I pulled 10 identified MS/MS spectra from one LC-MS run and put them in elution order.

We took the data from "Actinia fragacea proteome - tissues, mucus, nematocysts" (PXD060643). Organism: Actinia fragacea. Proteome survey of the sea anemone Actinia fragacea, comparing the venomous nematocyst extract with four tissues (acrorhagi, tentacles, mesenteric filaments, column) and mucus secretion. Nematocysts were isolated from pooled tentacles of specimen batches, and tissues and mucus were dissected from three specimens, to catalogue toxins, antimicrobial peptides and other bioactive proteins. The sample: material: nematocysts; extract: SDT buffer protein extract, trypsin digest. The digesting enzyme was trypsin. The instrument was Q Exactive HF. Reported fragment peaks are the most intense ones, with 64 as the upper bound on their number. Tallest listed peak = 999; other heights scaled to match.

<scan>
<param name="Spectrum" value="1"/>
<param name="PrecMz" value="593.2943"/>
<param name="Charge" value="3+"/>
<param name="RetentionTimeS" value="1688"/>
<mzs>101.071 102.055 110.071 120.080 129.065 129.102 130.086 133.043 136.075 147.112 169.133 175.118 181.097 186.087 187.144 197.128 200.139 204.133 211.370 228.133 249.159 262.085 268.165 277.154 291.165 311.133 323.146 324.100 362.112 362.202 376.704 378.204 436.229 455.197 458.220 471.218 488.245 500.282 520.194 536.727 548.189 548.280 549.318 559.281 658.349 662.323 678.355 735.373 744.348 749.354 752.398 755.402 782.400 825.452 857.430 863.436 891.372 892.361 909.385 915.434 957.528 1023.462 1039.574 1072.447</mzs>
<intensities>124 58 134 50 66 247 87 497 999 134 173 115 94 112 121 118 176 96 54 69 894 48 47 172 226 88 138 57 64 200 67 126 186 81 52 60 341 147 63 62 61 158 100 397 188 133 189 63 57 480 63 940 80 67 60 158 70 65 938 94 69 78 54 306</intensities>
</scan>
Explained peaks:
101.071	immonium Q
102.055	immonium E
110.071	immonium H
133.043	immonium C(cam)
175.118	y1
186.087	b2
268.165	int(PVA)
323.146	b3
378.204	y7²⁺
436.229	b4
458.220	y8²⁺
471.218	y4-NH3
488.245	y4
549.318	b5
559.281	y5
658.349	y6
678.355	b6
735.373	b7
755.402	y7
863.436	b8
915.434	y8
1023.462	b9
Matches:
1. GQHLLEGQC(cam)PVAPSER (0.99)
PTMs: carbamidomethylation on C9 | Backbone bonds with an ion: 12 of 15

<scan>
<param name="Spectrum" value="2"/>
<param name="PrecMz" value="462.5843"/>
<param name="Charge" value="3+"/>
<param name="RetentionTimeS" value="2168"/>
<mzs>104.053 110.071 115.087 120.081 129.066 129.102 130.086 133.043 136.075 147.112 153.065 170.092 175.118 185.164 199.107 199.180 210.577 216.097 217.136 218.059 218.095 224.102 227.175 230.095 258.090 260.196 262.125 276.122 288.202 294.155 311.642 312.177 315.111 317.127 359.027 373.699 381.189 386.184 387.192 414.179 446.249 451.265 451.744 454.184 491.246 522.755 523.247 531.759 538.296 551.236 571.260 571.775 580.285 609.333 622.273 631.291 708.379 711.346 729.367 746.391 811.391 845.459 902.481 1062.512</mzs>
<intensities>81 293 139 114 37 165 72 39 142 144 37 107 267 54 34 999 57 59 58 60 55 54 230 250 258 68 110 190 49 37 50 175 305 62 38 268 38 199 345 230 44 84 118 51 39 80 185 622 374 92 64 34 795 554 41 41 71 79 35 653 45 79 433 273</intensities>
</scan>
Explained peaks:
110.071	immonium H
133.043	immonium C(cam)
136.075	immonium Y
175.118	y1
199.180	a2
218.059	int(C(cam)G)
227.175	b2
230.095	int(PC(cam)-CO)
258.090	int(PC(cam))
288.202	y2
294.155	int(GVH)
315.111	int(PC(cam)G)
317.127	int(C(cam)GV)
373.699	y6²⁺
387.192	y10³⁺
414.179	int(PC(cam)GV)
451.265	y3
451.744	y8²⁺
454.184	int(C(cam)GVH)
522.755	y9-H2O²⁺
523.247	y9-NH3²⁺
531.759	y9²⁺
538.296	y4
551.236	int(PC(cam)GVH)
571.775	y10-NH3²⁺
580.285	y10²⁺
609.333	y5
622.273	int(PC(cam)GVHA)
729.367	y6-NH3
746.391	y6
845.459	y7
902.481	y8
1062.512	y9
Matches:
1. LLPC(cam)GVHASYIR (0.99)
PTMs: carbamidomethylation on C4 | Backbone bonds with an ion: 10 of 11

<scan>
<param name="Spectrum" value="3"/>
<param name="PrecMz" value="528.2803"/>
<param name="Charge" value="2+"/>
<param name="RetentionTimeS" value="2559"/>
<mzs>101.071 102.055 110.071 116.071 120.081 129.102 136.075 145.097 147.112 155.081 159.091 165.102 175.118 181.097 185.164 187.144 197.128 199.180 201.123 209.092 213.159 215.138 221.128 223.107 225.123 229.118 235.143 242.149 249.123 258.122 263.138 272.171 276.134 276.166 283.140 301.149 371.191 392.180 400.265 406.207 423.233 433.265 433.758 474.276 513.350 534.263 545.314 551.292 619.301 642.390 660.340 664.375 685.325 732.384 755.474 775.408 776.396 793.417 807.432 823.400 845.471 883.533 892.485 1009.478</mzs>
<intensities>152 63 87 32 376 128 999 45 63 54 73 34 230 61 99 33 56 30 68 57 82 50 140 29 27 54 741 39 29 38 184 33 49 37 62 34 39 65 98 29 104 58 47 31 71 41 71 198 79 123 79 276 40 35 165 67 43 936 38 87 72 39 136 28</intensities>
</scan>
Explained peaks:
101.071	immonium Q
102.055	immonium E
120.081	immonium F
136.075	immonium Y
175.118	y1
201.123	int(VE-CO)
221.128	int(FT-CO)
229.118	int(VE)
235.143	a2
242.149	int(IQ)
249.123	int(FT)
263.138	b2
276.134	int(QF)
276.166	y2
371.191	int(EIQ)
392.180	b3
406.207	y3-NH3
423.233	y3
534.263	y4-NH3
551.292	y4
664.375	y5
775.408	y6-H2O
776.396	y6-NH3
793.417	y6
892.485	y7
Matches:
1. YVEIQFTR (0.99)
PTMs: none | Backbone bonds with an ion: 7 of 7

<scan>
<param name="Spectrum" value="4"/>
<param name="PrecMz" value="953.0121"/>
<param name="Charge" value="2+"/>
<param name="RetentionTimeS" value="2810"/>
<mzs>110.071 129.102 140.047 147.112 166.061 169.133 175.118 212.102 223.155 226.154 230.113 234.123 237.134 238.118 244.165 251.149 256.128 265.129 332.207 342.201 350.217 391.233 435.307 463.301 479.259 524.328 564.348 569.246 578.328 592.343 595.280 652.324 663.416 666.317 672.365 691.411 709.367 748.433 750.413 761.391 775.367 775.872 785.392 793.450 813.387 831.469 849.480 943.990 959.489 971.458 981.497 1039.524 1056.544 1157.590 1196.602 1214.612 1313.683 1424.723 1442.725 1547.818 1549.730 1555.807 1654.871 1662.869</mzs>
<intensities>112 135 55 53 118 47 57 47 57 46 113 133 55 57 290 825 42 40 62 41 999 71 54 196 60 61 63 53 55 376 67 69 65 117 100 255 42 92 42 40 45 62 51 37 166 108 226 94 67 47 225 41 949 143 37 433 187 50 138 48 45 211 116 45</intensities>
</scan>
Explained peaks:
110.071	immonium H
129.102	y1-H2O
147.112	y1
223.155	a2
226.154	y2-H2O
237.134	int(HV)
238.118	int(GTP-H2O)
244.165	y2
251.149	b2
256.128	int(GTP)
332.207	b3-H2O
342.201	int(VIE)
350.217	b3
391.233	y3
435.307	a4
463.301	b4
479.259	int(HVIE)
564.348	a5
592.343	b5
595.280	int(PPTGNQ)
663.416	a6
691.411	b6
748.433	b7
761.391	y7
831.469	b8-H2O
849.480	b8
959.489	y9
1039.524	y10-NH3
1056.544	y10
1157.590	y11
1196.602	y12-H2O
1214.612	y12
1313.683	y13
1424.723	y14-H2O
1442.725	y14
1555.807	y15
1654.871	y16
Matches:
1. LHVIEVGTPPTGNQAFPK (0.99)
PTMs: none | Backbone bonds with an ion: 12 of 17

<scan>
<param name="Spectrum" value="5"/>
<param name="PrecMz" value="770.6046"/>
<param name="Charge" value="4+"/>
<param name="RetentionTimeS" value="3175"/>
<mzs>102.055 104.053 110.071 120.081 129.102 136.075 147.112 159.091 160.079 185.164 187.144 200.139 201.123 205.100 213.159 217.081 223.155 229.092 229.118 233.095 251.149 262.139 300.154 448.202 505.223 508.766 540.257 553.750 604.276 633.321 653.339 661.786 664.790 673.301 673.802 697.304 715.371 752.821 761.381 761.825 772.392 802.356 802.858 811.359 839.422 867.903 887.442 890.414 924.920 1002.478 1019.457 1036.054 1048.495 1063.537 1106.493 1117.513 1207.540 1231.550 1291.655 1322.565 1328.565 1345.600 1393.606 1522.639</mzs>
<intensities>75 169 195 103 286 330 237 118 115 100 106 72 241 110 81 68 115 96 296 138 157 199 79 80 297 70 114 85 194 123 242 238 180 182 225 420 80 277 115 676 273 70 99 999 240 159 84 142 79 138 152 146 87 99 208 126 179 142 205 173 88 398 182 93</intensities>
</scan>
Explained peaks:
102.055	immonium E
104.053	immonium M
110.071	immonium H
129.102	y1-H2O
136.075	immonium Y
147.112	y1
159.091	immonium W
185.164	int(IV-CO)
201.123	int(TV)
205.100	a2
213.159	int(IV)
217.081	int(DT)
223.155	int(HL-CO)
229.092	int(NN)
229.118	int(VE)
233.095	b2
251.149	int(HL)
262.139	y2
300.154	int(VEA)
448.202	y4
505.223	y5
540.257	b5
553.750	y10²⁺
604.276	y11²⁺
633.321	y6
653.339	b6
661.786	y12²⁺
664.790	b11-NH3²⁺
673.301	b11²⁺
673.802	b11²⁺ isotope
697.304	y13²⁺
752.821	y14-H2O²⁺
761.381	y7
761.825	y14²⁺
802.356	y15-H2O²⁺
802.858	y15-H2O²⁺ isotope
811.359	y15²⁺
839.422	b7
867.903	y16²⁺
890.414	y8
924.920	y17²⁺
1002.478	b8
1019.457	y9
1106.493	y10
1117.513	b9
1207.540	y11
1231.550	b10
1322.565	y12
1328.565	b11-NH3
1345.600	b11
1393.606	y13
1522.639	y14
Matches:
1. MTVAHLWYDNNIVEADTSEEQKGGEDK (0.99)
PTMs: none | Backbone bonds with an ion: 22 of 26

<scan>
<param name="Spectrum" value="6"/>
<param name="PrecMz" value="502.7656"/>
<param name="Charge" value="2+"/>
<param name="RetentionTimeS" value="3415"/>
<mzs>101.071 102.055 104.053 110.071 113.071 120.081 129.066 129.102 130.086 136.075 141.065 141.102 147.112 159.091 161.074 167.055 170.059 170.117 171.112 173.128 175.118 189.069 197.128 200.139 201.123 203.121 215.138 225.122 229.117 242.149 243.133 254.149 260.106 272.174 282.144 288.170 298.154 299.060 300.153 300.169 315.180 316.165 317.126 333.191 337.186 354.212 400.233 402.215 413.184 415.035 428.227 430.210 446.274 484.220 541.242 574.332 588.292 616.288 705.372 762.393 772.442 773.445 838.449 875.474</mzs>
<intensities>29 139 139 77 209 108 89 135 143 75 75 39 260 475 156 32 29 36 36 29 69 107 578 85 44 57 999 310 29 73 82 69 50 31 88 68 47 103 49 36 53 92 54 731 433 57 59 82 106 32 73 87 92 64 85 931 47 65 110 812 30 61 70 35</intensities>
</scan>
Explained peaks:
101.071	int(AG-CO)
102.055	a1
104.053	immonium M
129.066	int(AG)
129.102	y1-H2O
130.086	y1-NH3
147.112	y1
159.091	immonium W
161.074	int(GM-CO)
171.112	int(LG)
189.069	int(GM)
215.138	a2
225.122	b2-H2O
242.149	int(AGL)
243.133	b2
260.106	int(GMA)
272.174	int(LW-CO)
282.144	b3-H2O
300.153	b3
300.169	int(LW)
315.180	y2-H2O
316.165	y2-NH3
317.126	int(GMAG)
333.191	y2
413.184	b4-H2O
428.227	int(AGLW)
446.274	y3
484.220	b5-H2O
541.242	b6-H2O
574.332	y5
705.372	y6
762.393	y7
875.474	y8
Matches:
1. ELGMAGLWK (0.99)
PTMs: none | Backbone bonds with an ion: 7 of 8

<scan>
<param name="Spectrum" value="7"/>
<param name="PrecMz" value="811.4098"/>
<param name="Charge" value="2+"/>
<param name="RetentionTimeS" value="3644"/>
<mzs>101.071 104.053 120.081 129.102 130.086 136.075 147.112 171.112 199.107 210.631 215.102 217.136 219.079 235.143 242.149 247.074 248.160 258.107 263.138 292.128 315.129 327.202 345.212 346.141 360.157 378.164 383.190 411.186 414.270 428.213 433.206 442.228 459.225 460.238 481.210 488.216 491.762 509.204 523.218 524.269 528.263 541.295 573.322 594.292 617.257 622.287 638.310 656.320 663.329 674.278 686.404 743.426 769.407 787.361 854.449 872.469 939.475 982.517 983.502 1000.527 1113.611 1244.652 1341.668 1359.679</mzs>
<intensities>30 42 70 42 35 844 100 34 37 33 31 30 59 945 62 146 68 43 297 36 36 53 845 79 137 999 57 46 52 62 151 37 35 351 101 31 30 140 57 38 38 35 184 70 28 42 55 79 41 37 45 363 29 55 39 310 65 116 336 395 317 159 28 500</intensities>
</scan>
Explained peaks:
101.071	immonium Q
104.053	immonium M
129.102	y1-H2O
130.086	y1-NH3
136.075	immonium Y
147.112	y1
171.112	int(GI)
199.107	int(PT)
215.102	int(VD)
219.079	int(DM-CO)
235.143	a2
242.149	int(IQ)
247.074	int(DM)
248.160	y2
258.107	int(QE)
263.138	b2
315.129	int(QEG)
327.202	y3-H2O
345.212	y3
346.141	int(VDM)
360.157	b3-H2O
378.164	b3
428.213	int(IQEG)
442.228	y4-H2O
459.225	int(VDMI)
460.238	y4
481.210	a4
488.216	int(DMIQ)
491.762	y9-H2O²⁺
509.204	b4
573.322	y5
594.292	a5
622.287	b5
686.404	y6
743.426	y7
872.469	y8
982.517	y9-H2O
983.502	y9-NH3
1000.527	y9
1113.611	y10
1244.652	y11
1341.668	y12-H2O
1359.679	y12
Matches:
1. YVDMIQEGIIDPTK (0.99)
PTMs: none | Backbone bonds with an ion: 12 of 13

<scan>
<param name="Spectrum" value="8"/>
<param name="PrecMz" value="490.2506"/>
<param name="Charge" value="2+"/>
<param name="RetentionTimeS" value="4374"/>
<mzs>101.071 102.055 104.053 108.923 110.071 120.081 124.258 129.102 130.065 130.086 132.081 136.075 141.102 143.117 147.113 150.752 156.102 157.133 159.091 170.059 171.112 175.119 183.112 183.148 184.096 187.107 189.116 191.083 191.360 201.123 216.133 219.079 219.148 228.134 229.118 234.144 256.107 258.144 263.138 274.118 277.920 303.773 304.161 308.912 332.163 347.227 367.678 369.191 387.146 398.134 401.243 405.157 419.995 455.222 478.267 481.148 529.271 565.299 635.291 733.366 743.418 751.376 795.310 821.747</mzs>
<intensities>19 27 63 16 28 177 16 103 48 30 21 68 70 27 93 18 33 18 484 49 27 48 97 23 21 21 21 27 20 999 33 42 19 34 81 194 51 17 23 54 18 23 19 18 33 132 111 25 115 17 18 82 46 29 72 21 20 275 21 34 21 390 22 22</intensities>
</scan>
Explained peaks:
104.053	immonium M
129.102	y1-H2O
130.086	y1-NH3
147.113	y1
159.091	immonium W
191.083	int(SM-CO)
201.123	a2
216.133	y2-H2O
219.079	int(SM)
229.118	b2
234.144	y2
256.107	int(WS-H2O)
274.118	int(WS)
332.163	int(SML)
347.227	y3
367.678	y6-NH3²⁺
387.146	int(WSM-H2O)
405.157	int(WSM)
478.267	y4
565.299	y5
733.366	y6-H2O
751.376	y6
Matches:
1. DLWSMLSK (0.99)
PTMs: none | Backbone bonds with an ion: 6 of 7

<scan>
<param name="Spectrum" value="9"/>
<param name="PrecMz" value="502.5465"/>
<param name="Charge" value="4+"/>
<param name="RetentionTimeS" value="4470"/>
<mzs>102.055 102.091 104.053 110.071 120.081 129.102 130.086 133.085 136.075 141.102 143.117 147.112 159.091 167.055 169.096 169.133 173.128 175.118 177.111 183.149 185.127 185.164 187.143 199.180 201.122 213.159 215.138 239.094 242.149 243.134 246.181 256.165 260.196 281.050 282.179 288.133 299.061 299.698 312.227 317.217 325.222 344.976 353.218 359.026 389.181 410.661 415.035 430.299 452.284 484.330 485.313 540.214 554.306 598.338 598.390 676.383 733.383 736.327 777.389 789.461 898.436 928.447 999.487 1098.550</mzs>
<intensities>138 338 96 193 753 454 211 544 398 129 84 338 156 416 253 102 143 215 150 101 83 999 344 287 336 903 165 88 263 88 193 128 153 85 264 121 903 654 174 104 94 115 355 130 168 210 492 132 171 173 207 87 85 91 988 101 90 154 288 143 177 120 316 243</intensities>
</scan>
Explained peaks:
110.071	immonium H
120.081	immonium F
129.102	y1-H2O
130.086	y1-NH3
147.112	y1
185.164	a2
213.159	b2
246.181	y2
256.165	int(ALA)
282.179	int(PAL)
299.698	y6²⁺
312.227	b3
317.217	y3
353.218	int(PALA)
430.299	y4
452.284	b5-H2O
598.390	y6
Matches:
1. VLVTGADVLHSFAVPALAVK (0.90)
PTMs: none | Backbone bonds with an ion: 7 of 19

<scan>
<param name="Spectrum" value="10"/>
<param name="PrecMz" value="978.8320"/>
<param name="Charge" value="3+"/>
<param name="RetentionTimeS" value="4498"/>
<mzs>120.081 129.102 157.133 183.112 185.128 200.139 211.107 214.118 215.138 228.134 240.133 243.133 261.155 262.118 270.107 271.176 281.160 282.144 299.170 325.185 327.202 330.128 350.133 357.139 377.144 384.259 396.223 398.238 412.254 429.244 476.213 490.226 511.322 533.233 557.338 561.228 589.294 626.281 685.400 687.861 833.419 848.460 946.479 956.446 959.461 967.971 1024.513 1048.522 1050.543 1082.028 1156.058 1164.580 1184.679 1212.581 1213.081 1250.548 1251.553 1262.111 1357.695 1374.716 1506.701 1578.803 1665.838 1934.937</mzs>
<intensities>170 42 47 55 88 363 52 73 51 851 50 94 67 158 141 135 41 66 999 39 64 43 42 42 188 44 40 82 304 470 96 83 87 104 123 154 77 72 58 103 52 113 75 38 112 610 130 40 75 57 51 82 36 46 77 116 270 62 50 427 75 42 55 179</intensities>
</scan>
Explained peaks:
120.081	immonium F
129.102	y1-H2O
157.133	int(LA-CO)
185.128	int(LA)
200.139	a2
211.107	b2-NH3
214.118	int(VN)
228.134	b2
261.155	y2
262.118	int(NF)
270.107	int(PGD)
271.176	a3
281.160	b3-H2O
282.144	b3-NH3
299.170	b3
325.185	int(PLN)
327.202	int(IVN)
357.139	int(PGDS)
377.144	int(NFD)
384.259	a4
396.223	int(PLNA)
398.238	int(AIVN)
412.254	b4
429.244	y4
476.213	int(VNFD)
490.226	int(NFDL)
511.322	b5
557.338	y5
561.228	int(PGDSGF)
685.400	y6
687.861	y12²⁺
833.419	y15²⁺
848.460	y7
959.461	y18-NH3²⁺
967.971	y18²⁺
1024.513	y19²⁺
1050.543	y9
1082.028	y20²⁺
1164.580	y10
1212.581	y22²⁺
1213.081	y22²⁺ isotope
1262.111	y23²⁺
1357.695	y12-NH3
1374.716	y12
1578.803	y14
1665.838	y15
1934.937	y18
Matches:
1. NLAIVNFDLPGDSGFPLNAMYQKPANK (0.99)
PTMs: none | Backbone bonds with an ion: 17 of 26